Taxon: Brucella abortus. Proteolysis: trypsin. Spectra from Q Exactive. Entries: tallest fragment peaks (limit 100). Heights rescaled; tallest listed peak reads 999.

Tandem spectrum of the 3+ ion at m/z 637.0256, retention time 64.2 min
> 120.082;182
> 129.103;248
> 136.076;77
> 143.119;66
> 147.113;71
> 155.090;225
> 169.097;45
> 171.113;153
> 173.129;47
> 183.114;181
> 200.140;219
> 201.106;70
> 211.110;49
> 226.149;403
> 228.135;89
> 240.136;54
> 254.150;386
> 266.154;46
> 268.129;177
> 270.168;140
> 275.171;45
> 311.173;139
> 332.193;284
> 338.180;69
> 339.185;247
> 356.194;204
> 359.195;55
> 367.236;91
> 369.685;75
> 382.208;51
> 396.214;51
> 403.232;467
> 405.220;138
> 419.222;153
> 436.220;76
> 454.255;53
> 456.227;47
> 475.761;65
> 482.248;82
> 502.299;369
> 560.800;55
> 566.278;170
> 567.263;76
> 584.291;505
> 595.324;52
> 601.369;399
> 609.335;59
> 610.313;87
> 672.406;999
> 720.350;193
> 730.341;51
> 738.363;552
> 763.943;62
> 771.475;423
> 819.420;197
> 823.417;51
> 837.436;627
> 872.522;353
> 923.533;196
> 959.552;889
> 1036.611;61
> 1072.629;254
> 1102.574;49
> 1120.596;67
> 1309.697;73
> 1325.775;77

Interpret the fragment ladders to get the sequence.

The precursor at m/z 637.0256 with charge 3+ has a neutral mass of 1908.055 Da.

y series, C-terminal end first, starting from the mass of water plus a proton (19.018):
y1 147.113: +128.095 = K
y2 275.171: +128.058 = Q
y3 332.193: +57.022 = G
y4 403.232: +71.039 = A
y5 502.299: +99.067 = V
y6 601.369: +99.070 = V
y7 672.406: +71.037 = A
y8 771.475: +99.069 = V
y9 872.522: +101.047 = T
y10 959.552: +87.030 = S
y11 1072.629: +113.077 = L/I
y ion 1325.775: +253.146 = a gap (could be P + R, in either order)
Final y -> MH+: 583.29 = a gap, left open

b series, reading in from the N-terminus, initial value a proton (1.007):
b2 228.135: +227.128 = a gap (could be A + R, or L/I + N, or Q + V, in either order)
b ion 356.194: +128.059 = a gap (could be Q, or A + G, in either order)
b ion 584.291: +228.097 = a gap (could be D + L/I, or E + V, or M + P, or N + N, in either order)
b ion 738.363: +154.072 = a gap (could be G + P, in either order)
b ion 837.436: +99.073 = V

Sequence with mass gaps: {227.128}{128.059}{228.097}{154.072}VLSTVAVVAGQK. L = Leu or Ile.

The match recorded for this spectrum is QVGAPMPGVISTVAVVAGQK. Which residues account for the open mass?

The gap of 227.128 is QV, calculated 227.127.
The gap of 128.059 is GA, calculated 128.059.
The gap of 228.097 is PM, calculated 228.093.
The gap of 154.072 is PG, calculated 154.074.
The peptide's calculated mass is 1908.050 Da.

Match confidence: 99%
What each peak is: 129.10 = y1-18, 143.12 = internal VA-28, 147.11 = y1, 169.10 = internal AP, 171.11 = internal VA, 200.14 = a2, 211.11 = b2-17, 228.14 = b2, 254.15 = internal PGV, 268.13 = b3-17, 275.17 = y2, 332.19 = y3, 338.18 = b4-18, 356.19 = b4, 359.20 = internal STVA, 367.24 = internal PGVI, 403.23 = y4, 436.22 = b5-17, 482.25 = internal PMPGV, 502.30 = y5, 566.28 = b6-18, 567.26 = b6-17, 584.29 = b6, 601.37 = y6, 672.41 = y7, 720.35 = b8-18, 738.36 = b8, 771.48 = y8, 819.42 = b9-18, 837.44 = b9, 872.52 = y9, 959.55 = y10, 1072.63 = y11, 1120.60 = b12-18, 1325.78 = y14